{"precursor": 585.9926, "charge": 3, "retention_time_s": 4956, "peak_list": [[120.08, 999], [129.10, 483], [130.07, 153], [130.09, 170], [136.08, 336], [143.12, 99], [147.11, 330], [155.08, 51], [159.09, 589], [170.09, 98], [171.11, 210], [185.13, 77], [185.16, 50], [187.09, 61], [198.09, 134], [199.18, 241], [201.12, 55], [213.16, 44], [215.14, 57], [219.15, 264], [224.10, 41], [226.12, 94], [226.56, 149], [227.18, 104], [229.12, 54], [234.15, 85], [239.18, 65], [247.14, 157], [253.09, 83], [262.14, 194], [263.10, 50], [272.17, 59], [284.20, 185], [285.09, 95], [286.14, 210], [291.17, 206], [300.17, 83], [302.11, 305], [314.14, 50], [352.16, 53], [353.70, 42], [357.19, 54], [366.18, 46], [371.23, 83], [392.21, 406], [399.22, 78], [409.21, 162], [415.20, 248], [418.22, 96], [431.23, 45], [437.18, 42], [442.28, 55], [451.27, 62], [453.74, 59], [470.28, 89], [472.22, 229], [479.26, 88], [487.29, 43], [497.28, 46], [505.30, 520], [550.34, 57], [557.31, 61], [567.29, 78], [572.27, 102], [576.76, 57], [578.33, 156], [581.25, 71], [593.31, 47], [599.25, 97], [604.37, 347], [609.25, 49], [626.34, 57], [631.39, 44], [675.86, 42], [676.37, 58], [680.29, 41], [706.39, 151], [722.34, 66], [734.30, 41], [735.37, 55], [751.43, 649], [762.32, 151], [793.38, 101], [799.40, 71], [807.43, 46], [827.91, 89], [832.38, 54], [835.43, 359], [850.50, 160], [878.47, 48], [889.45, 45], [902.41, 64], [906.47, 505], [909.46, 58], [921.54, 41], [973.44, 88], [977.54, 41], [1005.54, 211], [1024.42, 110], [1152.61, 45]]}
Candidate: LLDHVQEAVFVLTGSK
Assignment confidence: secure, 99%
Molecular formula: C80H130N20O24; Mass error: -0.4 ppm; Intensity explained: 58%; Bond coverage: 13 of 15; Species: Fervidobacterium pennivorans; Measured neutral mass: 1754.956 Da; Order not fixed by the main ion series: D3-H4
Labelled peaks: 120.08 (imm F); 751.43 (y7); 505.30 (y5); 906.47 (b8); 129.10 (y1-H2O); 392.21 (y4); 835.43 (b7); 604.37 (y6); 147.11 (y1); 219.15 (internal VF-CO); 199.18 (a2); 1005.54 (b9); 171.11 (internal AV); 291.17 (y3); 130.09 (y1-NH3); 850.50 (y8); 247.14 (internal VF); 578.33 (b5); 706.39 (b6); 227.18 (b2); 143.12 (internal AV-CO); 418.22 (b7^2); 479.26 (b4); 234.15 (y2); 371.23 (internal VLTG); 253.09 (internal DH); 451.27 (a4); 453.74 (b8^2); 626.34 (b11^2); 215.14 (internal LT); 201.12 (internal LD-CO); 229.12 (internal LD); 352.16 (internal DHV); 185.16 (internal VL-CO); 878.47 (a8); 807.43 (a7); 366.18 (internal LDH); 889.45 (b8-NH3); 1152.61 (b10); 213.16 (internal VL); 487.29 (y5-H2O); 353.70 (b6^2); 977.54 (a9); 921.54 (y9)

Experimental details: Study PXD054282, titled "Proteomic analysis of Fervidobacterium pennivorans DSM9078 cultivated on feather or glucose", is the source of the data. This sample is of Fervidobacterium pennivorans DSM 9078 origin. Proteins were extracted by bead-beating, briefly run into SDS-PAGE as a single band, alkylated and digested with trypsin. Peptides were analysed on an Orbitrap Exploris 480 in data-dependent mode and quantified by spectral counting. Digested with trypsin. Instrument used: Orbitrap Exploris 480.